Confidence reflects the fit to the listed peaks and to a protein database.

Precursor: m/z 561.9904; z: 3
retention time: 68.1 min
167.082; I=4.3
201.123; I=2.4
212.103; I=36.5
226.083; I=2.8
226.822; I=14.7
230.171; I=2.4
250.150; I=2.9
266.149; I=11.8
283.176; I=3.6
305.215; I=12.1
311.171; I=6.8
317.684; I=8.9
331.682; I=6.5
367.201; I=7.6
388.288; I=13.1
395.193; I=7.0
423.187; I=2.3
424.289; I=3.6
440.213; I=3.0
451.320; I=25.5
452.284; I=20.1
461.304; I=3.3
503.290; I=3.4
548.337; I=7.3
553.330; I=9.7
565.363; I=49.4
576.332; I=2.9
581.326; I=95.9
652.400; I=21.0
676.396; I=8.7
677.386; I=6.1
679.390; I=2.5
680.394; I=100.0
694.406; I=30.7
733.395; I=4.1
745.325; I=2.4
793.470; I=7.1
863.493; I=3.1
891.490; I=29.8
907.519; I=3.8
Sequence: [TMTpro]-FEVPNVENK[TMTpro] [very strong]
Mods: a TMTpro tag on the N-terminus and a TMTpro tag on K9; Formula: C64[13C]14H124N14[15N]4O22; Theoretical neutral mass: 1682.9489 Da; Error: +0.3 ppm; Intensity explained: 80%; From protein: Elongation factor P (efp, Q6MKB4); Residues: 60-68; Taxon: Bdellovibrio bacteriovorus
Peak annotations:
167.082; I=4.3 (?)
201.123; I=2.4 (?)
212.103; I=36.5 (internal-PN)
226.083; I=2.8 (?)
226.822; I=14.7 (?)
230.171; I=2.4 (?)
250.150; I=2.9 (?)
266.149; I=11.8 (?)
283.176; I=3.6 (?)
305.215; I=12.1 (tag ion)
311.171; I=6.8 (internal-VPN)
317.684; I=8.9 (?)
331.682; I=6.5 (?)
367.201; I=7.6 (?)
388.288; I=13.1 (?)
395.193; I=7.0 (?)
423.187; I=2.3 (?)
424.289; I=3.6 (a(1))
440.213; I=3.0 (internal-EVPN)
451.320; I=25.5 (y(1))
452.284; I=20.1 (b(1))
461.304; I=3.3 (?)
503.290; I=3.4 (?)
548.337; I=7.3 (y(2)-NH3)
553.330; I=9.7 (a(2))
565.363; I=49.4 (y(2))
576.332; I=2.9 (?)
581.326; I=95.9 (b(2))
652.400; I=21.0 (a(3))
676.396; I=8.7 (y(3)-H2O)
677.386; I=6.1 (?)
679.390; I=2.5 (?)
680.394; I=100.0 (b(3))
694.406; I=30.7 (y(3))
733.395; I=4.1 (?)
745.325; I=2.4 (?)
793.470; I=7.1 (y(4))
863.493; I=3.1 (a(5))
891.490; I=29.8 (b(5))
907.519; I=3.8 (y(5))

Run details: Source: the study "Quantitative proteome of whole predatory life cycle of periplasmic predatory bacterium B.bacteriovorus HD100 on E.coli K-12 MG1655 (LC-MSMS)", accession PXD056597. Species: Bdellovibrio bacteriovorus HD100. Experimental condition: strain: HD100 and K-12 MG1655; material: cell pellet; genotype: wild type; medium: Ca/HEPES buffer. Cleavage enzyme: trypsin. The mass spectrometer used for acquisition was Orbitrap Fusion Lumos.